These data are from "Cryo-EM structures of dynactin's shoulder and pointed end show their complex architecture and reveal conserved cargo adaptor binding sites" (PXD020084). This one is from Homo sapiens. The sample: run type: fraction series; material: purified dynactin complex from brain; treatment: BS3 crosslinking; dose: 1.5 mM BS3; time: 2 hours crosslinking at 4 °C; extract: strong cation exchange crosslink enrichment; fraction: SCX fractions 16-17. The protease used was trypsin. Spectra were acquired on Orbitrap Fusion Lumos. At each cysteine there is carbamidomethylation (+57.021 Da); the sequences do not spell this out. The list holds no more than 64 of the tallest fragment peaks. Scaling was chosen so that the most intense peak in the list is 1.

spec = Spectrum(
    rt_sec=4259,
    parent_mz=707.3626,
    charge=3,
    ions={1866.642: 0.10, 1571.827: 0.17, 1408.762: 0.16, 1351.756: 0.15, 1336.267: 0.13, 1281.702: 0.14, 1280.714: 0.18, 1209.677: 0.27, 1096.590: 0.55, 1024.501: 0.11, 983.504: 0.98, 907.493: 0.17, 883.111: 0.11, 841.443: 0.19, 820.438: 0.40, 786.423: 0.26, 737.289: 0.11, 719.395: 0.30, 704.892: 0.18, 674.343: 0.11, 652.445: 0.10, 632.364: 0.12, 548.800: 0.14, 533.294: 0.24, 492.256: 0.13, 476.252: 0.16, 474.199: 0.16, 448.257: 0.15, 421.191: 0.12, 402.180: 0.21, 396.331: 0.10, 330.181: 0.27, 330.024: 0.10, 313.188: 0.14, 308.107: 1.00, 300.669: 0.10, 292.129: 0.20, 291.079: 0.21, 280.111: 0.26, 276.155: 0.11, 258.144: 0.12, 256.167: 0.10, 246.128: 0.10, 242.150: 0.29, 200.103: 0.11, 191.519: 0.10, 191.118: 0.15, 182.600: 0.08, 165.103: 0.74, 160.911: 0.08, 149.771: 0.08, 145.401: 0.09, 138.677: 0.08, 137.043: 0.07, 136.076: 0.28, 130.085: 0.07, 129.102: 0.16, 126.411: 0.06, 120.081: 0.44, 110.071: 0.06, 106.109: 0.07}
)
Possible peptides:
1) FCLQYGAALIYTSVKEEK: 99%
Chemical formula: C97H150N22O29S; Explained intensity: 67%; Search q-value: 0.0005; From protein: Cytoplasmic dynein 1 light intermediate chain 2 (DYNC1LI2, O43237); Residues the ladder does not order: F1-C2, K15-E16, E17-K18
What each peak is: 120.081 = Imm-F | 129.102 = y1-H2O | 130.085 = y1-NH3 | 136.076 = Imm-Y | 200.103 = int GAA | 242.150 = int LQ | 256.167 = int AAL | 258.144 = y2-H2O | 276.155 = y2 | 280.111 = a2 | 292.129 = int QY | 308.107 = b2 | 313.188 = int GAAL | 402.180 = int CLQ | 421.191 = b3 | 492.256 = y8++ | 533.294 = y4 | 548.800 = y9++ | 632.364 = y5 | 704.892 = y13++ | 719.395 = y6 | 786.423 = y14++ | 820.438 = y7 | 841.443 = y15-H2O++ | 983.504 = y8 | 1024.501 = b9 | 1096.590 = y9 | 1209.677 = y10 | 1280.714 = y11 | 1351.756 = y12 | 1408.762 = y13 | 1571.827 = y14